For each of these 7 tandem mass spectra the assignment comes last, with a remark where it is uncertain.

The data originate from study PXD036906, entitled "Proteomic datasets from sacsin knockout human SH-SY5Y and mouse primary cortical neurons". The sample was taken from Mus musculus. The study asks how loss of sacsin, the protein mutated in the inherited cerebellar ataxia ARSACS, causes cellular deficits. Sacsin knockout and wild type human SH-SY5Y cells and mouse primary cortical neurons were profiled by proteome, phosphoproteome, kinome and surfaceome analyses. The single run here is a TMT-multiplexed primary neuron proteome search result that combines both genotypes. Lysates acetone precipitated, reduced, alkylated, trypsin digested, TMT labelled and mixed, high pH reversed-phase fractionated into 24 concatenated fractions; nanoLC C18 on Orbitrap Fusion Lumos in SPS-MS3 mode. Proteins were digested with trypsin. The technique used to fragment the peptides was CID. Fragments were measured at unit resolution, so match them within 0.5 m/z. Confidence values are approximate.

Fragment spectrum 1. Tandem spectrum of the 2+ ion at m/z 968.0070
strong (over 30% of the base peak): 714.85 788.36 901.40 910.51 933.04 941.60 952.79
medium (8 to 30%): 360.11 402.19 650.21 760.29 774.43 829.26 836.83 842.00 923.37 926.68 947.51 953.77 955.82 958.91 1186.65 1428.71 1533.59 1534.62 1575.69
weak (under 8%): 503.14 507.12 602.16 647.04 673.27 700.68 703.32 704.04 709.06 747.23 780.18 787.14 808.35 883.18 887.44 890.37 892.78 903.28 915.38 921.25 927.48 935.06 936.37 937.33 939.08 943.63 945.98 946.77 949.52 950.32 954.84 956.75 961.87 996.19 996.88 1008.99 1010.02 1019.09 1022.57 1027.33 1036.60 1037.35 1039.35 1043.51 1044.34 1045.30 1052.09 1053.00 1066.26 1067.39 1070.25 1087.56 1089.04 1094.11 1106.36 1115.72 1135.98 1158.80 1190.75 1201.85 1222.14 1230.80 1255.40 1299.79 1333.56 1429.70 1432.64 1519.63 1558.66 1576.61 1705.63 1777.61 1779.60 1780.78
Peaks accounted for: 360.11 = y3 +PED | 507.12 = y4 +F | 1106.36 = y9 | 1333.56 = y11 +AR | 1432.64 = y12 +V | 1533.59 = y13 +T | 402.19 = b2 +[+229.1629]-GD | 503.14 = b3 +T | 602.16 = b4 +V | 673.27 = b5 +A | 829.26 = b6 +R | 926.68 = b7 +P | 1186.65 = b9 +LF | 1299.79 = b10 +L | 650.21 = b10++ | 1428.71 = b11 +E | 714.85 = b11++ | 1575.69 = b12 +F | 788.36 = b12++ | 836.83 = b13++ +P | 901.40 = b14++ +E | 1022.57 = b8-NH3 | 958.91 = p-H2O++ | 1429.70 = b11 M+1 | 1534.62 = y13 M+1 | 1576.61 = b12 M+1
Proposed peptide: [+229.1629]-GDTVARPLFLEFPED
Match confidence: 99%
Calculated mass: 1933.9988 Da
Explained intensity: 42%
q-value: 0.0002
Species: Mus musculus

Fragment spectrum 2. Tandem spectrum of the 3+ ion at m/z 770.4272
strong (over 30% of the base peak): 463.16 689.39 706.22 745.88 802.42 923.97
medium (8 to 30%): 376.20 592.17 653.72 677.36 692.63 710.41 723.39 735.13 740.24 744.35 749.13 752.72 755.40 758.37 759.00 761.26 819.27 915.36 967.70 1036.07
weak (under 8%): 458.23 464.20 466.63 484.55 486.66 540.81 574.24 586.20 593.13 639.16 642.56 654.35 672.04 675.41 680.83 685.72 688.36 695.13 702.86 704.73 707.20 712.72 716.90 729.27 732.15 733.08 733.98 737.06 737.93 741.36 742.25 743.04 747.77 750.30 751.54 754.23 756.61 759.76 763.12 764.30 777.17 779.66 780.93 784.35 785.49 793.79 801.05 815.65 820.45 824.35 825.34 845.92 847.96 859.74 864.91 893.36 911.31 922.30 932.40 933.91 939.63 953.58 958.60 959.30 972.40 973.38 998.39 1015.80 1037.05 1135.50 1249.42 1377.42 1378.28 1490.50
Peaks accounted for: 376.20 = y1 +K[+229.1629] | 463.16 = y2 +S | 592.17 = y3 +E | 706.22 = y4 +N | 819.27 = y5 +L | 932.40 = y6 +I | 639.16 = b4 | 825.34 = b5 +W | 972.40 = b6 +F | 1135.50 = b7 +Y | 1249.42 = b8 +N | 653.72 = b9++ +G | 689.39 = b10++ +A | 745.88 = b11++ +I | 802.42 = b12++ +L | 923.97 = b14++ +NE | 967.70 = b15++ +S | 574.24 = y3-H2O | 915.36 = y6-NH3 or b14-H2O++ | 464.20 = y2 M+1 | 593.13 = y3 M+1 | 707.20 = y4 M+1 | 820.45 = y5 M+1 | 973.38 = b6 M+1
Proposed peptide: [+229.1629]-PALQWFYNGAILNESK[+229.1629]
Match confidence: 99%
Calculated mass: 2308.2621 Da
Explained intensity: 54%
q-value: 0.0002
Species: Mus musculus

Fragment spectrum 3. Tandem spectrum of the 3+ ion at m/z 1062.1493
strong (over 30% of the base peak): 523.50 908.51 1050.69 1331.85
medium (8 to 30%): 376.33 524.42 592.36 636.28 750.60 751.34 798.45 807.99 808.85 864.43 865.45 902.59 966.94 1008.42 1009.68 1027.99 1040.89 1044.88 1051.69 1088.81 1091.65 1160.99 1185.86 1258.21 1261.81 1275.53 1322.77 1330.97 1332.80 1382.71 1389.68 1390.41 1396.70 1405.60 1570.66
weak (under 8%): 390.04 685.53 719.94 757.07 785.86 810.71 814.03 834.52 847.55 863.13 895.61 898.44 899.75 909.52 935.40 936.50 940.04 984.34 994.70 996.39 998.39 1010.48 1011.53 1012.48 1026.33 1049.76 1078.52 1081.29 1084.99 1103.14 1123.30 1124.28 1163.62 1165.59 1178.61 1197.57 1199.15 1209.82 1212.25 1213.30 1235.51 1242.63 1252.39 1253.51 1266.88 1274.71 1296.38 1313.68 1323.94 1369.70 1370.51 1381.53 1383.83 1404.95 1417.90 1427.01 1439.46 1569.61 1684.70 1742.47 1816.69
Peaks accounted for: 376.33 = y1 +K[+229.1629] | 523.50 = y2 +F | 636.28 = y3 +I | 750.60 = y4 +N | 864.43 = y5 +N | 1050.69 = y7 +DA | 1197.57 = y8 +F | 1369.70 = y10 +GD | 685.53 = y10++ | 807.99 = y12++ +NM | 966.94 = y15++ +EGM | 1088.81 = y17++ +DE | 1266.88 = y20++ +QDL | 895.61 = b6 | 1008.42 = b7 +L | 1381.53 = b10 +DEE | 1569.61 = b12 +GM | 1274.71 = b21++ | 1330.97 = b22++ +I | 847.55 = y5-NH3 | 1235.51 = b9-NH3 | 524.42 = y2 M+1 | 865.45 = y5 M+1 | 1051.69 = y7 M+1 | 1370.51 = y10 M+1
Proposed peptide: [+229.1629]-YDSGQDLDEEGMNMGDFDANNIFK[+229.1629] picked at isotope +1
Match confidence: 90%
Alternatives: [+229.1629]-YDSGQDLDEEGMN[+0.9840]MGDFDANNIFK[+229.1629], probability 5%
A deamidated peptide is hard to tell from a heavier isotope of the unmodified one.
Calculated mass: 3182.4214 Da
Explained intensity: 29%
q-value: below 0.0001
Species: Mus musculus

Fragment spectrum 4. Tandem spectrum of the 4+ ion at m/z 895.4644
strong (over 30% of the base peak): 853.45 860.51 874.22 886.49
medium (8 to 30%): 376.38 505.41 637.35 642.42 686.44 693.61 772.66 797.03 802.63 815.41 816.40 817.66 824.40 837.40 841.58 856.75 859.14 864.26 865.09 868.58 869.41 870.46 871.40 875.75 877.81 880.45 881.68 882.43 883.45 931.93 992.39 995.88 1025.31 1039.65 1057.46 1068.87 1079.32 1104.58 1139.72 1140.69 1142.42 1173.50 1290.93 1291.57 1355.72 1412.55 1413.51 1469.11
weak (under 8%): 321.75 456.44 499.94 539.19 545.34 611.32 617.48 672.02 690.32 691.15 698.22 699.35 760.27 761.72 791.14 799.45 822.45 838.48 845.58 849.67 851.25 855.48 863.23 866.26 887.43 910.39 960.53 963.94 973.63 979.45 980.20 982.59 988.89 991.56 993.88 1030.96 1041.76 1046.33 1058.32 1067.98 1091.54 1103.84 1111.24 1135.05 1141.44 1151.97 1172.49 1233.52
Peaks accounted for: 376.38 = y1 +K[+229.1629] | 505.41 = y2 +E | 642.42 = y3 +H | 321.75 = y3++ | 869.41 = y5 +NI | 499.94 = y6++ +E | 817.66 = y9++ +K[+229.1629]YD | 693.61 = y13+++ | 1139.72 = y15++ +AE | 456.44 = b2 +[+229.1629]-LL | 690.32 = b4 +SF | 837.40 = b5 +F | 1057.46 = b7 +GY | 859.14 = b13++ | 1290.93 = b18++ | 1412.55 = b20++ +EN | 1469.11 = b21++ +I | 1039.65 = y13++ or b7-H2O | 838.48 = b5 M+1 | 1058.32 = b7 M+1
Proposed peptide: [+229.1629]-LLSFFGYDQAESEVEK[+229.1629]YDENIHEK[+229.1629] picked at isotope +1
Match confidence: 95%
Calculated mass: 3576.8233 Da
Explained intensity: 20%
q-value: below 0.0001
Species: Mus musculus

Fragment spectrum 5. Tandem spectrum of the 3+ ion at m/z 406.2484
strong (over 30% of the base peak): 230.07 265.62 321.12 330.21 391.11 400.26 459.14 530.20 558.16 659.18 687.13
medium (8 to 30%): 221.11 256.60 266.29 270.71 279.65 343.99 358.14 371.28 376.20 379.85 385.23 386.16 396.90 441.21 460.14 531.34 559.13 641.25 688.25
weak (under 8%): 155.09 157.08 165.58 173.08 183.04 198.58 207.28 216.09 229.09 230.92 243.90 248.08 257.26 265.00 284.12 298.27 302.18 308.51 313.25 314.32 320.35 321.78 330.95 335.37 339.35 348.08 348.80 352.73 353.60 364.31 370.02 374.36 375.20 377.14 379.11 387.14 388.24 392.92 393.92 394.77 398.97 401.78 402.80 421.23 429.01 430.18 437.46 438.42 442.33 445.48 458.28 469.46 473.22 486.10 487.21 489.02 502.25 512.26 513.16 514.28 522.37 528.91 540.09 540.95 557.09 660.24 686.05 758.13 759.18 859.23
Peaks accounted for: 376.20 = y1 +K[+229.1629] | 530.20 = y3 +AT[-18.0106] | 265.62 = y3++ | 659.18 = y4 +E | 330.21 = y4++ | 430.18 = y6++ +TV | 558.16 = b3 +[+229.1629]-QTV | 279.65 = b3++ | 687.13 = b4 +E | 343.99 = b4++ | 513.16 = y3-NH3 | 641.25 = y4-H2O | 230.07 = y2++ or b2++ | 358.14 = b1 or y1-H2O | 379.85 = y5++ or b5++ | 441.21 = b2-H2O or y2-H2O | 459.14 = y2 or b2 | 400.26 = p-H2O+++ | 377.14 = y1 M+1 | 531.34 = y3 M+1 | 559.13 = b3 M+1 | 660.24 = y4 M+1 | 688.25 = b4 M+1
Proposed peptide: [+229.1629]-QTVEAT[-18.0106]K[+229.1629]
Match confidence: 70%

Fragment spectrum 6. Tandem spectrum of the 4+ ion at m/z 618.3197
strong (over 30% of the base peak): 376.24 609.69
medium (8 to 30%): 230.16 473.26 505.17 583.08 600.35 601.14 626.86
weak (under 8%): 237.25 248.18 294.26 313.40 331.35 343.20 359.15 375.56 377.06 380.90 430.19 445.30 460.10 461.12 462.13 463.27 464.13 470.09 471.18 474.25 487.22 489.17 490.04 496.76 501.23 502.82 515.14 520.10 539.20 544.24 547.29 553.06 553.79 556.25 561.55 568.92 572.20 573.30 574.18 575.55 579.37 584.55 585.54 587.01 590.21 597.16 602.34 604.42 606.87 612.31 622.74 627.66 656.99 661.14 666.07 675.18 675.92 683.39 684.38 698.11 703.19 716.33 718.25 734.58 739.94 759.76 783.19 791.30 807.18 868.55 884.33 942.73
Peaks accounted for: 376.24 = y1 +K[+229.1629] | 473.26 = y2 +P | 626.86 = y8++ | 683.39 = y9++ +L | 791.30 = y11++ +DT | 703.19 = b4 | 609.69 = b9++ | 739.94 = b11++ +ME | 377.06 = y1 M+1 | 474.25 = y2 M+1
Proposed peptide: [+229.1629]-GITW[+15.9949]GEDTLMEYLENPK[+229.1629]
Match confidence: 85%
Calculated mass: 2469.2503 Da
Explained intensity: 45%
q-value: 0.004
Species: Mus musculus

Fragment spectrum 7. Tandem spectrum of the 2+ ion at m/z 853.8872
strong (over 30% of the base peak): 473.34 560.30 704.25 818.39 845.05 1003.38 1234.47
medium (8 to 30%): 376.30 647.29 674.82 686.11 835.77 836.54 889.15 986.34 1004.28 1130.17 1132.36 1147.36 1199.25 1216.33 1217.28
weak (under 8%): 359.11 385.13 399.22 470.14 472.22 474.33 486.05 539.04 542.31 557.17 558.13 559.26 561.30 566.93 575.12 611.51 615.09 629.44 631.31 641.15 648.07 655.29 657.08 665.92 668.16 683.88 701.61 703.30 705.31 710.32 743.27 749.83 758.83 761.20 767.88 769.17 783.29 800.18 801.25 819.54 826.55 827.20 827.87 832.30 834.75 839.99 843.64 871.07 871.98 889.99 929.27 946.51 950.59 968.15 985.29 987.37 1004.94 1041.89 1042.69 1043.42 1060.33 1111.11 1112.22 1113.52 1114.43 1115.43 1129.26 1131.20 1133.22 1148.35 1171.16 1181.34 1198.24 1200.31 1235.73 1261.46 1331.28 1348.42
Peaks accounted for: 376.30 = y1 +K[+229.1629] | 473.34 = y2 +P | 560.30 = y3 +S | 647.29 = y4 +S | 818.39 = y6 +NG | 946.51 = y7 +Q | 1132.36 = y9 +EG | 566.93 = y9++ | 1261.46 = y10 +E | 674.82 = y11++ +S | 710.32 = y12++ +A | 767.88 = y13++ +D | 575.12 = b6 | 761.20 = b8 +EG | 889.15 = b9 +Q | 1060.33 = b11 +NG | 1147.36 = b12 +S | 1234.47 = b13 +S | 542.31 = y3-H2O | 1115.43 = y9-NH3 | 557.17 = b6-H2O | 686.11 = b7-H2O | 743.27 = b8-H2O | 985.29 = b10-H2O | 1129.26 = b12-H2O | 1130.17 = b12-NH3 | 1216.33 = b13-H2O | 704.25 = y5 or b7 | 986.34 = b10-NH3 or y8-NH3 | 1003.38 = y8 or b10 | 845.05 = p-H2O++ | 474.33 = y2 M+1 | 558.13 = b6-H2O M+1 | 561.30 = y3 M+1 | 819.54 = y6 M+1 | 889.99 = b9 M+1 | 1131.20 = b12-NH3 M+1 | 1133.22 = y9 M+1 | 1148.35 = b12 M+1 | 1217.28 = b13-H2O M+1
Proposed peptide: GDDASEEGQNGSSPK[+229.1629]
Match confidence: 99%
Calculated mass: 1705.7594 Da
Explained intensity: 77%
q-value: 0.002
Species: Mus musculus